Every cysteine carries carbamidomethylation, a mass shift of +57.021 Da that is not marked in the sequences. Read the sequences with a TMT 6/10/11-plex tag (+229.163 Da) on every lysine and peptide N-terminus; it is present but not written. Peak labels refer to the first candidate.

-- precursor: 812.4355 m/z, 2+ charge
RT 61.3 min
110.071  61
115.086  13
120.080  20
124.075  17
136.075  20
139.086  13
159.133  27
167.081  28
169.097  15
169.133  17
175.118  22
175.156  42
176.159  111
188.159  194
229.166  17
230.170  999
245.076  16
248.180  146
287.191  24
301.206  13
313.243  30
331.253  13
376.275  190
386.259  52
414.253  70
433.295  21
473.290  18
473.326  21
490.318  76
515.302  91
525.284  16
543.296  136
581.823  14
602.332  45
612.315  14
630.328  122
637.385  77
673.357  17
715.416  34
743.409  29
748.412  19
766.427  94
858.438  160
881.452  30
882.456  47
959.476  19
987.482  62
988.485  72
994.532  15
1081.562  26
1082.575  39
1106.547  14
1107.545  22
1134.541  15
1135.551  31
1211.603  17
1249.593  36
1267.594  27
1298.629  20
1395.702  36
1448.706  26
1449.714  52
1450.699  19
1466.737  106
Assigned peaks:
| m/z | ion |
|---|---|
| 376.275 | y1 +K |
| 490.318 | y2 +N |
| 637.385 | y3 +F |
| 766.427 | y4 +E |
| 881.452 | y5 +D |
| 994.532 | y6 +I |
| 1081.562 | y7 +S |
| 414.253 | b2 +PS |
| 543.296 | b3 +E |
| 630.328 | b4 +S |
| 743.409 | b5 +I |
| 858.438 | b6 +D |
| 987.482 | b7 +E |
| 1134.541 | b8 +F |
| 473.290 | y2-NH3 |
| 748.412 | y4-H2O |
| 525.284 | b3-H2O |
| 612.315 | b4-H2O |
| 386.259 | a2 |
| 515.302 | a3 |
| 602.332 | a4 |
| 715.416 | a5 |
| 1106.547 | a8 |
| 120.080 | Imm-F |
| 230.170 | intact tag |
| 988.485 | b7 iso1 |
What it could be:
#1 PSESIDEFNK | 0.99
PTMs: only the fixed ones
Elemental formula: C66[13C]8H116N14[15N]2O24
Calculated mass: 1622.8557 Da
Explained intensity: 64%
Source protein: Bcl-2-associated transcription factor 1 (BCLAF1, Q9NYF8)
Residues: 195-204
Measured neutral mass: 1622.856 Da
Termini: one end was not made by the enzyme
Residues whose order the peaks leave open: P1-S2

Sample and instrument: The origin of the sample is Homo sapiens. Conditions of this sample: strain: KKU-213; material: biliary tract cancer cells; extract: IMAC phosphopeptide enrichment. The proteins were cleaved with trypsin. The instrument in this experiment was Q Exactive.